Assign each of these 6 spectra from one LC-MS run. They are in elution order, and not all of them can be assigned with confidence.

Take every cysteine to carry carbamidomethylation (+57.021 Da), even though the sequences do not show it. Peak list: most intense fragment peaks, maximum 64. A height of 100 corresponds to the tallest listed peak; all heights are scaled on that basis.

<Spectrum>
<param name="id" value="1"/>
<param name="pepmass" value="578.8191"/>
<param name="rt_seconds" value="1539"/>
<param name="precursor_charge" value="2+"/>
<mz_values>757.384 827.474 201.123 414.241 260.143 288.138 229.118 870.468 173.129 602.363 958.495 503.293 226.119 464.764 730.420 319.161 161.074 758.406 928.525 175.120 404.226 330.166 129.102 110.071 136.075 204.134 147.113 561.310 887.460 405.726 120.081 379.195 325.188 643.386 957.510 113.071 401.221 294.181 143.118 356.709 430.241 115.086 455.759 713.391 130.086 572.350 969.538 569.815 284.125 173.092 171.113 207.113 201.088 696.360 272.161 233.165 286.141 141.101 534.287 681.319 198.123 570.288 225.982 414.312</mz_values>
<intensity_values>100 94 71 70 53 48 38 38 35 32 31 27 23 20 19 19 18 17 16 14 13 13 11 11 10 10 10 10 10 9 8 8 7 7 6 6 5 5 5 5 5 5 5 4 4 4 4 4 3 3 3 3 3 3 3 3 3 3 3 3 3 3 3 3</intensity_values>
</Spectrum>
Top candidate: DITPQVVSAAR (99%)
Bond coverage: 7 of 10
Marked peaks:
175.120  y(1)
198.123  PQ-CO internal
201.123  a(2)
226.119  PQ internal
229.118  b(2)
325.188  PQV internal
330.166  b(3)
356.709  y(7)-H2O^2
404.226  y(4)
405.726  y(8)-NH3^2
414.241  y(8)^2
455.759  y(9)-H2O^2
464.764  y(9)^2
503.293  y(5)
569.815  parent-H2O^2
602.363  y(6)
713.391  y(7)-NH3
730.420  y(7)
827.474  y(8)
928.525  y(9)

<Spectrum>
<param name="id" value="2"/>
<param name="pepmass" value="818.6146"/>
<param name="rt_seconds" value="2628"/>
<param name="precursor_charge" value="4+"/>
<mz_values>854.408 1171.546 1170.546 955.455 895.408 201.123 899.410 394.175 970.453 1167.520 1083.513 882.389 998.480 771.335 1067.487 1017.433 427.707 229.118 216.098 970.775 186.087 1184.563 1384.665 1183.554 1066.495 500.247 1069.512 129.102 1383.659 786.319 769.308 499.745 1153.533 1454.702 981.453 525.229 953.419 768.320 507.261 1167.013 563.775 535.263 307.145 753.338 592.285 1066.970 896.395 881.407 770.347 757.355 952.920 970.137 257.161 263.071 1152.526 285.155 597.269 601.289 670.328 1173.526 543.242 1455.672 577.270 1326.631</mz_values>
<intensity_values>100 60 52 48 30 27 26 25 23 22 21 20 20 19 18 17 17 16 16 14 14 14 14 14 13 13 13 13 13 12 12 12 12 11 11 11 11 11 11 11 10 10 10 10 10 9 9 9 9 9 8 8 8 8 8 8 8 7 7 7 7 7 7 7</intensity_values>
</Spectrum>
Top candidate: DM[+15.9949]TPPVNPAAEVEDPDDYKPEDWDERPK (90%)
Bond coverage: 8 of 27
Marked peaks:
129.102  y(1)-H2O
263.071  b(2)
577.270  y(9)-H2O^2
597.269  y(14)^3
771.335  b(7)
895.408  y(14)^2
952.920  y(15)^2
953.419  y(15)^2 isotope
1017.433  y(16)^2
1066.970  y(17)^2
1153.533  y(9)-H2O
1167.013  y(19)^2
1167.520  y(19)^2 isotope
1171.546  y(9)
Likely co-fragmented peptide: EVANEGDALVAGGVSQTPSYLSCK/3 at m/z 818.06, with b(2) 229.118, y(2) 307.145, y(3) 394.175, y(4) 507.261, b(5) 543.242, y(5) 670.328, y(6) 757.355, y(7) 854.408, b(9) 899.410, y(8) 955.455, b(10) 998.480, b(11) 1069.512, y(9) 1083.513, y(10) 1170.546, b(13) 1183.554, y(12) 1326.631, y(13) 1383.659, y(14) 1454.702

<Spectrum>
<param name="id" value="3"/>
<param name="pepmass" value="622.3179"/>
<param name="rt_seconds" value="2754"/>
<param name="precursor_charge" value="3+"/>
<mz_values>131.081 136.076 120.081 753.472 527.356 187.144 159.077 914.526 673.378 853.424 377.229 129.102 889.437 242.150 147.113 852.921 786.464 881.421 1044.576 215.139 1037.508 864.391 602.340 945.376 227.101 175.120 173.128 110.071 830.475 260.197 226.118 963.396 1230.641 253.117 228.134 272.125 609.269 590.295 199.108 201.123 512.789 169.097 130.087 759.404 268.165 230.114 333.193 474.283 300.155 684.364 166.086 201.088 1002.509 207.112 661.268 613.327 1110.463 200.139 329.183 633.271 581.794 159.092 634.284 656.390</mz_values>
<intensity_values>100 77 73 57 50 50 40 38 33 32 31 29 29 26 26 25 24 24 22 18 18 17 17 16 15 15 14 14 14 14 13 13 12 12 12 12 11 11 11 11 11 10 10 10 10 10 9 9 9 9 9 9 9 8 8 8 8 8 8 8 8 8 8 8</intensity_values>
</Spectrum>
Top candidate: TIQTAEALGVQYEQWK (90%)
Bond coverage: 6 of 15
Marked peaks:
129.102  y(1)-H2O
130.087  y(1)-NH3
136.076  Imm-Y
147.113  y(1)
159.092  Imm-W
187.144  a(2)
215.139  b(2)
242.150  ALG internal
272.125  AEA internal
333.193  y(2)
590.295  y(4)
864.391  y(6)-NH3
881.421  y(6)
1037.508  y(8)

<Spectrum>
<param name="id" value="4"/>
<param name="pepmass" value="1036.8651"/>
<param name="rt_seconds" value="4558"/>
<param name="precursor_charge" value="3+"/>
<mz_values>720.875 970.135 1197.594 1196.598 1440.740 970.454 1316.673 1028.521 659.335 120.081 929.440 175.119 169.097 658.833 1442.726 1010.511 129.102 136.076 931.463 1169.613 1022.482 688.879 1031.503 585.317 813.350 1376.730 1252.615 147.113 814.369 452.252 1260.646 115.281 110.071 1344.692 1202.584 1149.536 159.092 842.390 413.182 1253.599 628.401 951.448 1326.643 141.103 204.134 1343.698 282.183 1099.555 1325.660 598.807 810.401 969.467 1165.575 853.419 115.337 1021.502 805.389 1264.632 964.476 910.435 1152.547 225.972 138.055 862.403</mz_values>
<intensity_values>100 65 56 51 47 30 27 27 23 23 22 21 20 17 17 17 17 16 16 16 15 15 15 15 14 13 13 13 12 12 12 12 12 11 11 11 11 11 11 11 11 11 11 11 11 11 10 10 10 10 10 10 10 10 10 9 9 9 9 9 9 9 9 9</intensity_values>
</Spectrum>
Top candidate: LIGDPNLEFVAM[+15.9949]PALAPPEVQM[+15.9949]DPTLVAK (60%)
Marked peaks:
120.081  Imm-F
129.102  y(1)-H2O
147.113  y(1)
282.183  PAL internal
628.401  y(6)
688.879  y(13)-CH4SO^2
720.875  y(13)^2
1169.613  b(11)
1316.673  b(12)
1325.660  y(12)-H2O
1326.643  y(12)-NH3
1343.698  y(12)
1344.692  y(12) isotope
1440.740  y(13)

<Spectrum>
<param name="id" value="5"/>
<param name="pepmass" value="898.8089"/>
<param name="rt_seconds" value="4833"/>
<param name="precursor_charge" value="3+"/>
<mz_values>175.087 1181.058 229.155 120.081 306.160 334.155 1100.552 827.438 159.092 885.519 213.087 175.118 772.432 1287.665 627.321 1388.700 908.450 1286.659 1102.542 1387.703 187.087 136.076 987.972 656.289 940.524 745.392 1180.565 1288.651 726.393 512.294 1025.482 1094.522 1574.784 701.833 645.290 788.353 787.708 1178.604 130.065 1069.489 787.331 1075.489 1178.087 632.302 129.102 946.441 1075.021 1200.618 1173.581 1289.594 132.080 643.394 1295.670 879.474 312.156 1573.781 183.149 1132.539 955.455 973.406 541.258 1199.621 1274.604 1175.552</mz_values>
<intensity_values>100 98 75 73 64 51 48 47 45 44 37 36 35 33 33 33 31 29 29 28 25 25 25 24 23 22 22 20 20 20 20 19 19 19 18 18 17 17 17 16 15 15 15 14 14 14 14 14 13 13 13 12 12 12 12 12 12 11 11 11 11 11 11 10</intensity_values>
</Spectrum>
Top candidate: DDPIINTHLATLYDNLLEQNLIR (60%)
Marked peaks:
136.076  Imm-Y
175.118  y(1)
643.394  y(5)
772.432  y(6)
885.519  y(7)
1173.581  b(11)-H2O
1286.659  b(12)-H2O
1287.665  b(12)-NH3
Likely co-fragmented peptide: FWPDVSAADMWTSVCLTVDTVHR/3 at m/z 898.42, with b(2) 334.155, y(4) 512.294, y(5) 627.321, y(6) 726.393, y(7) 827.438, y(8) 940.524, y(9) 1100.552, y(10) 1199.621, y(12) 1387.703, y(13) 1573.781

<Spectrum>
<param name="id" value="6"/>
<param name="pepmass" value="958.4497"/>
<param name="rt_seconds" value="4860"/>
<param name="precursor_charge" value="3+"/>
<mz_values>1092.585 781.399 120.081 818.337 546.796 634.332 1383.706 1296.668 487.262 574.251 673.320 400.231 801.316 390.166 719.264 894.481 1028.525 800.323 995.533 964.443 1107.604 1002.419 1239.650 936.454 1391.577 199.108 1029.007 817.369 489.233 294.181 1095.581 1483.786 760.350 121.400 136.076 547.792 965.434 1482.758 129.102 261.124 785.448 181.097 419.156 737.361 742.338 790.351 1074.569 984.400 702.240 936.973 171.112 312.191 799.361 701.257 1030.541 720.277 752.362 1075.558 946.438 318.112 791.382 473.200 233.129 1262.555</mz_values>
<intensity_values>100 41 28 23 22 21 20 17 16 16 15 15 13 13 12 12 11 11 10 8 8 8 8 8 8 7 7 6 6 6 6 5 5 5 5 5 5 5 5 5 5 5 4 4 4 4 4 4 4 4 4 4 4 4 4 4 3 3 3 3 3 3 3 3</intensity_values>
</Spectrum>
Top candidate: MDATANDVPSPYEVSGFPTIFFSPAGR (99%)
Bond coverage: 17 of 26
Marked peaks:
120.081  Imm-F
136.076  Imm-Y
171.112  PT-CO internal
181.097  PT-H2O internal
199.108  PT internal
233.129  PY-CO internal
261.124  PY internal
294.181  PTI-H2O internal
312.191  PTI internal
318.112  b(3)
390.166  PYE internal
400.231  y(4)
419.156  b(4)
487.262  y(5)
489.233  PYEV internal
546.796  y(10)^2
574.251  PSPYE internal
634.332  y(6)
673.320  PSPYEV internal
701.257  b(7)-H2O
702.240  b(7)-NH3
719.264  b(7)
781.399  y(7)
800.323  b(8)-H2O
801.316  b(8)-NH3
818.337  b(8)
894.481  y(8)
984.400  b(10)-H2O
995.533  y(9)
1002.419  b(10)
1028.525  y(19)^2
1074.569  y(10)-H2O
1075.558  y(10)-NH3
1092.585  y(10)
1239.650  y(11)
1262.555  b(12)
1296.668  y(12)
1383.706  y(13)
1391.577  b(13)
1482.758  y(14)

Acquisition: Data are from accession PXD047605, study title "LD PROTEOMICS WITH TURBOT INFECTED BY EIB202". The sample under study is from Scophthalmus maximus. Liver homogenised in sucrose buffer, lipid droplets purified by ultracentrifugation and washing, proteins extracted; 4D label-free LC-MS/MS on Q Exactive HF. The sample: material: liver lipid droplets; time: 48 hours post-injection; treatment: PBS injection (control). Protease used: trypsin. Spectra from Q Exactive HF, fragmentation method HCD.